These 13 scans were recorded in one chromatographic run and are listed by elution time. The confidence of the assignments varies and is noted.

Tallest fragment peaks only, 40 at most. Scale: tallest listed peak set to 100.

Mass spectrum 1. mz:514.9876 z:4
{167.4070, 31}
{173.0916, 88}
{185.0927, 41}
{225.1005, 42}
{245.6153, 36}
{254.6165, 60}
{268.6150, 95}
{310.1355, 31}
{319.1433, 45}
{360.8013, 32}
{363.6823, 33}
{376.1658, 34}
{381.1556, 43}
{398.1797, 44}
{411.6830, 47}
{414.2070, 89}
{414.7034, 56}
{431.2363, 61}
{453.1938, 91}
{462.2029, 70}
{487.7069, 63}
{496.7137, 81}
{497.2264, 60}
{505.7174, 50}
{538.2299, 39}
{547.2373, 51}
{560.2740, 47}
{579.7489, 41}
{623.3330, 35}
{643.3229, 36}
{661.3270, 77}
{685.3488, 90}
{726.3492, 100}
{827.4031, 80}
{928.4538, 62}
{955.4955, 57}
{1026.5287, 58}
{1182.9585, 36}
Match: no peptide assigned
Precursor neutral mass: 2055.921 Da

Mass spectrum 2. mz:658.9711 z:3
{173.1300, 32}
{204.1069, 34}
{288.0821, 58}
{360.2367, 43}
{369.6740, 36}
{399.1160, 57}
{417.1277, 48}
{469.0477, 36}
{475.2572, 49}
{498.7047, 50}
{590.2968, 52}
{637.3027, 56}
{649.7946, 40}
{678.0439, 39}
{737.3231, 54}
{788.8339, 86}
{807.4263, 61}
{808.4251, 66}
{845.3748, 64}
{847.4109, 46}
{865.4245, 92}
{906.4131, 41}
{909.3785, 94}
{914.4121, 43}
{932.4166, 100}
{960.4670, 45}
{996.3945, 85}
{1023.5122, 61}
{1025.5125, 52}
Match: VGLQHQDSLSGDM(+15.99)DDRGK selected as M+1
P(correct): 0.99
Competing matches: nothing close
Mods: oxidation on M13; Bond coverage: 9 of 17; Protein: Uncharacterized protein (RvY_01314-1, A0A1D1UQM0); Residues: 58-75; Organism: Ramazzottius varieornatus; Precursor neutral mass: 1973.891 Da (M+1 peak)
Ion assignments:
360.2367 y3
475.2572 y4
498.7047 y9++
590.2968 y5
637.3027 precursor-CH4SO+++
737.3231 y6
788.8339 y14++
845.3748 y8-CH4SO
847.4109 b8-H2O
865.4245 b8
909.3785 y8
914.4121 b17++
996.3945 y9

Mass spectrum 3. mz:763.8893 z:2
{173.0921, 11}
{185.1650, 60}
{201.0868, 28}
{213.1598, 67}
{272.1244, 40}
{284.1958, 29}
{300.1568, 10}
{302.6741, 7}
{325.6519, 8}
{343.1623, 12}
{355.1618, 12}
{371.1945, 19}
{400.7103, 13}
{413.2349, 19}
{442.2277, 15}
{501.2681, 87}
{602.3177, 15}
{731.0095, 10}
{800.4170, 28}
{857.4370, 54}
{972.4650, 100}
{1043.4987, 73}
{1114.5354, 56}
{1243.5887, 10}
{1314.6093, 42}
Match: IVAEAAN(+0.98)GPTTPAADK
P(correct): 0.99
Competing matches: nothing close
Mods: deamidation on N7; Bond coverage: 9 of 15; Precursor neutral mass: 1525.764 Da
Ion assignments:
173.0921 AE-CO internal
185.1650 a2
201.0868 AE internal
213.1598 b2
272.1244 AEA internal
284.1958 b3
300.1568 VAE internal
343.1623 AEAA internal
355.1618 PAAD internal
371.1945 VAEA internal
400.7103 y8++
413.2349 b4
501.2681 y5
602.3177 y6
800.4170 y8
857.4370 y9
972.4650 y10
1043.4987 y11
1114.5354 y12
1243.5887 y13
1314.6093 y14

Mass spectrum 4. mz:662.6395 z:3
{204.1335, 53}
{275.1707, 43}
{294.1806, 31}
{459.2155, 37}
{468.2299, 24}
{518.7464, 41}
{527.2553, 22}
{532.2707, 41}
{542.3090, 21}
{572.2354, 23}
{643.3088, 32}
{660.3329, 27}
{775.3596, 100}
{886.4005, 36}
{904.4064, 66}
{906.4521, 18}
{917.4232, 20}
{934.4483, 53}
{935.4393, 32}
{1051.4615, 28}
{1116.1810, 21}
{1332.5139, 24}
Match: KIHYYDNFEDQEQAGK selected as M+1
P(correct): 0.99
Competing matches: nothing close
Mods: none; Bond coverage: 8 of 15; Protein: Serpin domain-containing protein (RvY_01056-1, A0A1D1UL25); Residues: 217-232; Organism: Ramazzottius varieornatus; Precursor neutral mass: 1984.897 Da (M+1 peak)
Ion assignments:
204.1335 y2
275.1707 y3
459.2155 b7-NH3++
532.2707 y5
542.3090 b4
643.3088 y6-NH3
660.3329 y6
775.3596 y7
886.4005 y8-H2O
904.4064 y8
906.4521 a7
917.4232 b7-NH3
934.4483 b7
1051.4615 y9

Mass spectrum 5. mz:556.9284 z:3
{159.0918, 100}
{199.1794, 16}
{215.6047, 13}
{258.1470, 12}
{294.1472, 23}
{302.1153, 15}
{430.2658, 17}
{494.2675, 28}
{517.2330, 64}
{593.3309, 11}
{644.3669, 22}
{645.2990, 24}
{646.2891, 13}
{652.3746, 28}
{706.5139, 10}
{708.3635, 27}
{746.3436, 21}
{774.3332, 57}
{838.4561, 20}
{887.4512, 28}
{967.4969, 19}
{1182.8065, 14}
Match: SRASDQEWDVTVM(+15.99)K selected as M+1
P(correct): 0.99
Competing matches: nothing close
Mods: oxidation on M13; Bond coverage: 7 of 13; Protein: P-type domain-containing protein (RvY_18278-1, A0A1D1W6V6); Residues: 356-369; Organism: Ramazzottius varieornatus; Precursor neutral mass: 1667.763 Da (M+1 peak)
Ion assignments:
159.0918 Imm-W
294.1472 y2
302.1153 WD internal
430.2658 y4-CH4SO
494.2675 y4
517.2330 b5
593.3309 y5
645.2990 b6
708.3635 y6
746.3436 a7
774.3332 b7

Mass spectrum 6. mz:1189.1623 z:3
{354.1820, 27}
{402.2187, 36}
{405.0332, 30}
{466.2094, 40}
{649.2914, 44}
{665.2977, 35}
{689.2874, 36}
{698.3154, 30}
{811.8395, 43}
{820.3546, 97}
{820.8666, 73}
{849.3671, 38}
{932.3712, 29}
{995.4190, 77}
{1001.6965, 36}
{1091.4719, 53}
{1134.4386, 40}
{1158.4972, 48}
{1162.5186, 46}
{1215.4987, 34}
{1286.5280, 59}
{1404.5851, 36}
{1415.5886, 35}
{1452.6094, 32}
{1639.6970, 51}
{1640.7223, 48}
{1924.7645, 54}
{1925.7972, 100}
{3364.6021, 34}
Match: NDSHSFSSSGQGPYGSSGANPQQQYSQDAQGSM(+15.99)R selected as M+2
P(correct): 0.50
Competing matches: NDSHSFSSSGQGPYGSSGAN(+0.98)PQQQYSQDAQGSM(+15.99)R selected as M+1 - 0.05
Precursor neutral mass: 3564.465 Da (M+2 peak)
Ion assignments for the first candidate:
466.2094 y4
665.2977 y6
811.8395 y14-NH3++
820.3546 y14++
995.4190 y9
1134.4386 b11
1158.4972 y10
1215.4987 y23++
1286.5280 y11
1639.6970 y14
1924.7645 b20

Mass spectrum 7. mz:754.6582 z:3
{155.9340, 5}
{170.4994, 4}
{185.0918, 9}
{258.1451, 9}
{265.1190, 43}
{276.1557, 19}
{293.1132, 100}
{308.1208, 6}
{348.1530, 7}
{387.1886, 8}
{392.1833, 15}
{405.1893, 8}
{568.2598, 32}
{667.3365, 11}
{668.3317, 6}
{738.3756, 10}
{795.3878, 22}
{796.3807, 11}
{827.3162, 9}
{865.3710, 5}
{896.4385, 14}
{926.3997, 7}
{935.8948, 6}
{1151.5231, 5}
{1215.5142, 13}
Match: YEVPSYGSYGN(+0.98)M(+15.99)TGAVYEEK selected as M+1
P(correct): 0.90
Competing matches: nothing close
Mods: deamidation on N11 and oxidation on M12; Bond coverage: 9 of 19; Protein: Uncharacterized protein (RvY_08641-1, A0A1D1VB77); Residues: 383-402; Organism: Ramazzottius varieornatus; Precursor neutral mass: 2260.953 Da (M+1 peak)
Ion assignments:
185.0918 PS internal
258.1451 y2-H2O
265.1190 a2
276.1557 y2
293.1132 b2
348.1530 PSY internal
387.1886 y3-H2O
392.1833 b3
568.2598 y4
667.3365 y5
738.3756 y6
795.3878 y7
865.3710 b8-H2O
896.4385 y8
926.3997 y17-H2O++
1151.5231 y11-CH4SO
1215.5142 y11

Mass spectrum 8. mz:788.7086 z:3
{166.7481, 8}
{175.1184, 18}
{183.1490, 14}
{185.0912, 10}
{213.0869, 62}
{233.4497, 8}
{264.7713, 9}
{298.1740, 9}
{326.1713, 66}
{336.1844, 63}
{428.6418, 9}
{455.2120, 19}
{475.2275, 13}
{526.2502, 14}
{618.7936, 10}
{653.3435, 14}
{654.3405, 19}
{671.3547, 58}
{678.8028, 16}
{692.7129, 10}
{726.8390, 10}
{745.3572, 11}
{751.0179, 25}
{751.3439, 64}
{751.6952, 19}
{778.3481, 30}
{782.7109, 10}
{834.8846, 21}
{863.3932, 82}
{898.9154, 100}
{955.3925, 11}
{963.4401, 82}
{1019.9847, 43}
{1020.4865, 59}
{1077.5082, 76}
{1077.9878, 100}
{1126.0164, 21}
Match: LPDLEAGLAENYEYDPQRN(+0.98)R
P(correct): 0.90
Competing matches: LPDLEAGLAENYEYDPQ(+0.98)RNR - 0.05
Mods: deamidation on N19; Bond coverage: 11 of 19; Protein: Uncharacterized protein (RvY_01122-1, A0A1D1UMC8); Residues: 178-197; Organism: Ramazzottius varieornatus; Precursor neutral mass: 2363.104 Da
Ion assignments for the first candidate:
175.1184 y1
183.1490 a2
185.0912 PD-CO internal
213.0869 PD internal
298.1740 a3
326.1713 b3
336.1844 y5++
455.2120 PDLE internal
475.2275 y7++
526.2502 PDLEA internal
654.3405 y5-NH3
671.3547 y5
751.0179 y19+++
778.3481 y12++
782.7109 precursor-H2O+++
834.8846 y13++
863.3932 y14++
898.9154 y15++
963.4401 y16++
1019.9847 y17++
1020.4865 y17++ 13C
1077.5082 y18++
1126.0164 y19++

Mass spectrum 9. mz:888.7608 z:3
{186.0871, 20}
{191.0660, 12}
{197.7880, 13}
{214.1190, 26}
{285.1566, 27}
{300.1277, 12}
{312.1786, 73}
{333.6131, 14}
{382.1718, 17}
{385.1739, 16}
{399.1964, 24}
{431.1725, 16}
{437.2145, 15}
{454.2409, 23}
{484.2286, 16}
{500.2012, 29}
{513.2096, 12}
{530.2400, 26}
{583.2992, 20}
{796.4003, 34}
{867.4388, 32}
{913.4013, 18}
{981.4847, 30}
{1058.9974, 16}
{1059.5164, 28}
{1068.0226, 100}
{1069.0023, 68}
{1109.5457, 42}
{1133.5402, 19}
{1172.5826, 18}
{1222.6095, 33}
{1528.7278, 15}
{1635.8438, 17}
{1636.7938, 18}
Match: VNANMPGTEN(+0.98)GAWVLQNAGGVVGDHR
P(correct): 0.90
Competing matches: nothing close
Mods: deamidation on N10; Bond coverage: 13 of 25; Protein: Uncharacterized protein (RvY_08070-1, A0A1D1V9B0); Residues: 48-73; Organism: Ramazzottius varieornatus; Precursor neutral mass: 2663.261 Da
Ion assignments:
186.0871 NA internal
214.1190 b2
285.1566 b3
312.1786 y2
382.1718 b4-NH3
385.1739 PGTE internal
399.1964 b4
431.1725 NANM internal
484.2286 y4
500.2012 PGTEN(+0.98) internal
513.2096 b5-NH3
530.2400 b5
583.2992 y5
796.4003 y8
867.4388 y9
981.4847 y10
1058.9974 y21-H2O++
1059.5164 y21-NH3++
1068.0226 y21++
1109.5457 y11
1133.5402 y22++
1222.6095 y12
1635.8438 y16

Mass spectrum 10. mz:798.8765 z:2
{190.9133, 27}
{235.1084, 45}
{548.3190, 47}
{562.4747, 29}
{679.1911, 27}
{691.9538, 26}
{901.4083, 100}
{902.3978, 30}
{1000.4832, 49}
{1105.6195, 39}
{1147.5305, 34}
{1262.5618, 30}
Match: FSVDFVYNDNFTK selected as M+1
P(correct): 0.90
Competing matches: nothing close
Mods: none; Bond coverage: 5 of 12; Protein: Uncharacterized protein (RvY_04528-1, A0A1D1UVA2); Residues: 112-124; Organism: Ramazzottius varieornatus; Precursor neutral mass: 1595.738 Da (M+1 peak)
Ion assignments:
235.1084 b2
901.4083 y7
1000.4832 y8
1147.5305 y9
1262.5618 y10

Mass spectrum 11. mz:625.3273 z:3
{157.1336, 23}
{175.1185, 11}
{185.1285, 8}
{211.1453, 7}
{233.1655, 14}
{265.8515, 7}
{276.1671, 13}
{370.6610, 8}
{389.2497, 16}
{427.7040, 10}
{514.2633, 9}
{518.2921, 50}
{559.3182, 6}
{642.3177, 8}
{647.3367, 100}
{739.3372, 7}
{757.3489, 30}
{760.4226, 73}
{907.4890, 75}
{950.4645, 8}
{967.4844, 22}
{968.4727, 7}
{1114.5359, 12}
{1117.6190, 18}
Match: ALSNQQDPLFLEEITR
P(correct): 0.99
Competing matches: nothing close
Mods: none; Bond coverage: 11 of 15; Protein: Vitellogenin domain-containing protein (RvY_01091-1, A0A1D1UL60); Residues: 447-462; Organism: Ramazzottius varieornatus; Precursor neutral mass: 1872.960 Da
Ion assignments:
157.1336 a2
175.1185 y1
185.1285 b2
211.1453 PL internal
276.1671 y2
389.2497 y3
514.2633 b5
518.2921 y4
559.3182 y9++
642.3177 b6
647.3367 y5
739.3372 b7-H2O
757.3489 b7
760.4226 y6
907.4890 y7
950.4645 b9-NH3
967.4844 b9
1114.5359 b10
1117.6190 y9

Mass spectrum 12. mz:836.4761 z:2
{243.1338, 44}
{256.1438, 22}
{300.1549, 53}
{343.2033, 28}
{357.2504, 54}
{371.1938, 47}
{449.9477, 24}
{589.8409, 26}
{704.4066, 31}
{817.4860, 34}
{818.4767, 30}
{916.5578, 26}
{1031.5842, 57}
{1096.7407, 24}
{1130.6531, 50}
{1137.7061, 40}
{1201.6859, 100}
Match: LEGAVAVDVLSM(+15.99)LPLK selected as M+1
P(correct): 0.99
Competing matches: nothing close
Mods: oxidation on M12; Bond coverage: 10 of 15; Protein: Vitellogenin (RvY_01073-1, A0A1D1UL42); Residues: 511-526; Organism: Ramazzottius varieornatus; Precursor neutral mass: 1670.938 Da (M+1 peak)
Ion assignments:
243.1338 b2
300.1549 b3
357.2504 y3
371.1938 b4
704.4066 y6
817.4860 y7
916.5578 y8
1031.5842 y9
1130.6531 y10
1201.6859 y11

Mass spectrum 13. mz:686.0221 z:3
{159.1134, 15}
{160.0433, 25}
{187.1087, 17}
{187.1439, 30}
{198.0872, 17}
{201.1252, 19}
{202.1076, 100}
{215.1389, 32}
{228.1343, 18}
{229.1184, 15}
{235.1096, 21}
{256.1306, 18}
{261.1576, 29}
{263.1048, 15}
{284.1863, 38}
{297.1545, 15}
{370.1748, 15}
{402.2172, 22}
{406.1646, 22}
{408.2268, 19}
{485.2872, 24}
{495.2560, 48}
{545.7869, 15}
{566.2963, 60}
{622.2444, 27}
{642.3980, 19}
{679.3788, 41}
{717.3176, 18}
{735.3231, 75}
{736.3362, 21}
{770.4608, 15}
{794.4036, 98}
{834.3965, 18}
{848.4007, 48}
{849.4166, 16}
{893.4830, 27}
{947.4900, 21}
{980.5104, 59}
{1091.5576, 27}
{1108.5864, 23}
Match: ITDFEELVQSVDIASFNK selected as M+1
P(correct): 0.90
Competing matches: nothing close
Mods: none; Bond coverage: 12 of 17; Protein: Translation elongation factor EF1B beta/delta subunit guanine nucleotide exchange domain-containing protein (RvY_12384-1, A0A1D1VNJ5); Residues: 218-235; Organism: Ramazzottius varieornatus; Precursor neutral mass: 2055.044 Da (M+1 peak)
Ion assignments:
159.1134 SV-CO internal
187.1087 SV internal
187.1439 a2
201.1252 DI-CO internal
215.1389 b2
228.1343 VQ internal
229.1184 DI internal
235.1096 SF internal
261.1576 y2
263.1048 DF internal
406.1646 FEE internal
408.2268 y3
495.2560 y4
545.7869 y10-H2O++
566.2963 y5
679.3788 y6
717.3176 b6-H2O
735.3231 b6
794.4036 y7
848.4007 b7
893.4830 y8
947.4900 b8
980.5104 y9
1091.5576 y10-NH3
1108.5864 y10

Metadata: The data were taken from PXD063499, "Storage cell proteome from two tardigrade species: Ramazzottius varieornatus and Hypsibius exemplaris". Organisms in this study: Ramazzottius varieornatus and Hypsibius exemplaris. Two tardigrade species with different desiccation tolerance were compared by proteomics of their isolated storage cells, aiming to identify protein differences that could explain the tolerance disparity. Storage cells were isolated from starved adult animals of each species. enzyme=trypsin. Acquired on Orbitrap Exploris 480 with HCD.